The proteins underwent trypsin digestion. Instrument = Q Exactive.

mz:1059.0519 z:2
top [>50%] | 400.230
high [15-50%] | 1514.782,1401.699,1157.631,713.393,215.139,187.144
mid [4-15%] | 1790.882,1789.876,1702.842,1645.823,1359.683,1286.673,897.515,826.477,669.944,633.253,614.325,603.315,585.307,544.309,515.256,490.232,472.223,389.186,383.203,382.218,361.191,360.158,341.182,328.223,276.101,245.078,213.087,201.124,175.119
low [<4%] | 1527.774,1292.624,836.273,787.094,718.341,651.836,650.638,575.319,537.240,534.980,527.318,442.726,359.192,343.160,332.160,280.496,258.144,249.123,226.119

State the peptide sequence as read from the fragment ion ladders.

Precursor m/z = 1059.0519, charge = 2+, neutral mass = 2116.089 Da.

Beginning at water plus a proton (19.018), read the y ions from the C-terminus:
y1 175.119: +156.101 = R
y3 400.230: +225.111 = possibly P + Q (order not shown)
y4 515.256: +115.026 = D
y5 614.325: +99.069 = V
y6 713.393: +99.068 = V
y7 826.477: +113.084 = L/I
y8 897.515: +71.038 = A
y10 1157.631: +260.116 = possibly L/I + M(+15.99), or P + Y (order not shown)
y11 1286.673: +129.042 = E
y12 1401.699: +115.026 = D
y13 1514.782: +113.083 = L/I
y14 1645.823: +131.041 = M
y15 1702.842: +57.019 = G
y16 1789.876: +87.034 = S
MH+ - last y ion: 327.22 = an open gap

b ions, from the N-terminus, starting at a proton (1.007):
b2 215.139: +214.132 = possibly L/I + T (order not shown)
b3 328.223: +113.084 = L/I
b? 603.315: +275.092 = possibly M(+15.99) + Q (order not shown)

Together the steps give [gap 214.132]LSGMLDE[gap 260.116]ALVVD[gap 225.111]R, with each open stretch written as its mass. Read L as L or I.

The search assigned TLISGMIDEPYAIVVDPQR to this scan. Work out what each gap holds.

214.132 Da is TL, whose residues add up to 214.132.
260.116 Da is PY, whose residues add up to 260.116.
225.111 Da is PQ, whose residues add up to 225.111.
The whole peptide comes to 2116.087 Da, against 2116.089 measured.

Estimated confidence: 99%
Annotation: 175.12: y1, 187.14: a2, 201.12: int IS, 213.09: int DP, 215.14: b2, 226.12: int PQ, 245.08: int DE, 258.14: int ISG, 276.10: int SGM, 328.22: b3, 332.16: int PYA, 360.16: int MID, 382.22: y3-H2O, 383.20: y3-NH3, 389.19: int ISGM, 400.23: y3, 515.26: y4, 544.31: int PYAIV, 575.32: a6, 585.31: b6-H2O, 603.32: b6, 614.33: y5, 713.39: y6, 826.48: y7, 897.52: y8, 1157.63: y10, 1286.67: y11, 1401.70: y12, 1514.78: y13, 1645.82: y14, 1702.84: y15, 1789.88: y16, 1790.88: y16 isotope